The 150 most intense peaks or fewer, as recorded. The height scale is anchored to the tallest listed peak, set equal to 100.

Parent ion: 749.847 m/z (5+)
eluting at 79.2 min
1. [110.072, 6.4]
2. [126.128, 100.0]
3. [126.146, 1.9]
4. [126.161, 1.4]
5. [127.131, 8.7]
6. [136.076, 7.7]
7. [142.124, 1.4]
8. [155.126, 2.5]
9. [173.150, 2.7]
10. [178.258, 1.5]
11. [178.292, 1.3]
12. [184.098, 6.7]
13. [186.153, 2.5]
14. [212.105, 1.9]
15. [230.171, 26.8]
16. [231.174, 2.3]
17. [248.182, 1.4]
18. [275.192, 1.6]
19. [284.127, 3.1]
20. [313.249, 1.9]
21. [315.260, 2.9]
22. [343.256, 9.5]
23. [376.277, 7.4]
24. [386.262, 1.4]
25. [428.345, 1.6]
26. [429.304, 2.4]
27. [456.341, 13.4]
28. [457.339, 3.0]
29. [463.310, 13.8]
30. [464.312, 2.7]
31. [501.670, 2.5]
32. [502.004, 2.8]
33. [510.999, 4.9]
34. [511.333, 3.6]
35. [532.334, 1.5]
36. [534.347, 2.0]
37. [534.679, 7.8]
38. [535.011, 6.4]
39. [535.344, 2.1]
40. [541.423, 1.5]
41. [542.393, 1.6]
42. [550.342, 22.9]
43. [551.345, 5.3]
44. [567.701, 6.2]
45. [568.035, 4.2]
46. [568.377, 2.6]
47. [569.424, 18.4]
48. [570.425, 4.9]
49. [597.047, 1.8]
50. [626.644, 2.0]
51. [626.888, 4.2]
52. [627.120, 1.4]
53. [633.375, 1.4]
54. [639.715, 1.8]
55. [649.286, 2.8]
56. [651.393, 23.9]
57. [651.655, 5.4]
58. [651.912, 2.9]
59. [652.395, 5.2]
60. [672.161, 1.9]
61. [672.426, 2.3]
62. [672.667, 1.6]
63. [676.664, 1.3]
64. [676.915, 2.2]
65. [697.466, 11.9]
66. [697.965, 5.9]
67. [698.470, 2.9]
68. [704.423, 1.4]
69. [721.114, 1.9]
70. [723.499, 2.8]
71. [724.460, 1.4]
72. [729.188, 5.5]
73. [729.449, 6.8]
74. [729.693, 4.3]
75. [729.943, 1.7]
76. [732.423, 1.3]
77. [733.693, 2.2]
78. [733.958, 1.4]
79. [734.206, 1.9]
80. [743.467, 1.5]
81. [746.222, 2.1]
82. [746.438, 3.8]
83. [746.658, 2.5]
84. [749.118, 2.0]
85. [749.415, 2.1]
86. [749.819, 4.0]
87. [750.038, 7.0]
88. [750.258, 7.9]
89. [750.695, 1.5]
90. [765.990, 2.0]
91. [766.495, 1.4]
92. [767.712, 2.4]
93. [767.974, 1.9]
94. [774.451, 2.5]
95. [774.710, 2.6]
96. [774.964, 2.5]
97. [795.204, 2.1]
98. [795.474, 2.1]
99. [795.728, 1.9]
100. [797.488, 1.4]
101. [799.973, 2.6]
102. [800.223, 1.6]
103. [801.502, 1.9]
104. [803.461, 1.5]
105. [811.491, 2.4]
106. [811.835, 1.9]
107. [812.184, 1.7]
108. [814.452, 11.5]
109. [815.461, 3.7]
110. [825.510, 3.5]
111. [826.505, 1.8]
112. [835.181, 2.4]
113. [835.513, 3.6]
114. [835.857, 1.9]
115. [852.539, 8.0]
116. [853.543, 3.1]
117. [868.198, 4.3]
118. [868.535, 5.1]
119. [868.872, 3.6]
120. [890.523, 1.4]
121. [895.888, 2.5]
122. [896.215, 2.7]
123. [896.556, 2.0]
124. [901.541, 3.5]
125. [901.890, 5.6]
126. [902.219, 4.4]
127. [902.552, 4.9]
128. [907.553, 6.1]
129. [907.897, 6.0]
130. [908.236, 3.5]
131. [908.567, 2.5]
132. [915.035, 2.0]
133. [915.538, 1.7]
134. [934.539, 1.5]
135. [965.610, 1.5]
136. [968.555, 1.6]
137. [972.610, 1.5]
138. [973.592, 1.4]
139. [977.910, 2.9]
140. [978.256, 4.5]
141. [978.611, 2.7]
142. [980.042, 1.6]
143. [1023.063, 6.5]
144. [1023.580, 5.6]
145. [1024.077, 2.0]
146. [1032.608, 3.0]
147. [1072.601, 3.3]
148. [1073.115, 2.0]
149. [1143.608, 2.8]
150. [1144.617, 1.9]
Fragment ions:
| m/z | ion |
|---|---|
| 376.277 | y1+ |
| 463.310 | y2+ |
| 550.342 | y3+ |
| 651.393 | y4+ |
| 814.452 | y5+ |
| 1143.608 | y7+ |
| 915.035 | y12++ |
| 1023.063 | y14++ |
| 1072.601 | y15++ |
| 343.256 | b1+ |
| 456.341 | b2+ |
| 569.424 | b3+ |
| 723.499 | b5+ |
| 852.539 | b6+ |
| 697.466 | b9++ |
| 765.990 | b10++ |
| 510.999 | b10+++ |
| 801.502 | b11++ |
| 534.679 | b11+++ |
| 567.701 | b12+++ |
| 811.491 | b17+++ |
| 835.181 | b18+++ |
| 868.198 | b19+++ |
| 901.890 | b20+++ |
| 977.910 | b21+++ |
| 532.334 | y3-H2O+ |
| 633.375 | y4-H2O+ |
| 315.260 | a1+ |
| 428.345 | a2+ |
| 541.423 | a3+ |
| 746.438 | parent-NH3^5 |
| 284.127 | int(PGE) |
| 429.304 | int(AK(+229.16)) |
| 825.510 | int(PGELAK(+229.16)) |
| 110.072 | imm H |
| 136.076 | imm Y |
| 230.171 | cleaved tag |
| 126.128 | tag reporter |
| 127.131 | tag reporter |
| 231.174 | cleaved tag M+1 |
| 464.312 | y2+ M+1 |
| 511.333 | b10+++ M+1 |
| 535.011 | b11+++ M+1 |
| 535.344 | b11+++ M+2 |
| 551.345 | y3+ M+1 |
| 568.035 | b12+++ M+1 |
| 570.425 | b3+ M+1 |
| 652.395 | y4+ M+1 |
| 697.965 | b9++ M+1 |
| 698.470 | b9++ M+2 |
| 766.495 | b10++ M+1 |
| 815.461 | y5+ M+1 |
| 835.513 | b18+++ M+1 |
| 853.543 | b6+ M+1 |
| 868.535 | b19+++ M+1 |
| 868.872 | b19+++ M+2 |
| 902.219 | b20+++ M+1 |
| 902.552 | b20+++ M+2 |
| 915.538 | y12++ M+1 |
| 1144.617 | y7+ M+1 |
Interpretation: (+229.16)-LLLPGELAK(+229.16)HAVSEGTK(+229.16)AVTK(+100.02)YTSSK(+229.16), fairly confident, 85%
Modified residues: a TMT 6/10/11-plex tag on the N-terminus, a TMT 6/10/11-plex tag on K9, a TMT 6/10/11-plex tag on K17, succinylation on K21 and a TMT 6/10/11-plex tag on K26
Bonds covered: 19 of 25
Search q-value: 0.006
Neutral mass: 3744.199 Da

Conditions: Organisms in this study: Homo sapiens and Rattus norvegicus. The peptides come from proteins digested with Arg-C. Instrument used: Orbitrap Fusion Lumos. Fragmentation used: HCD.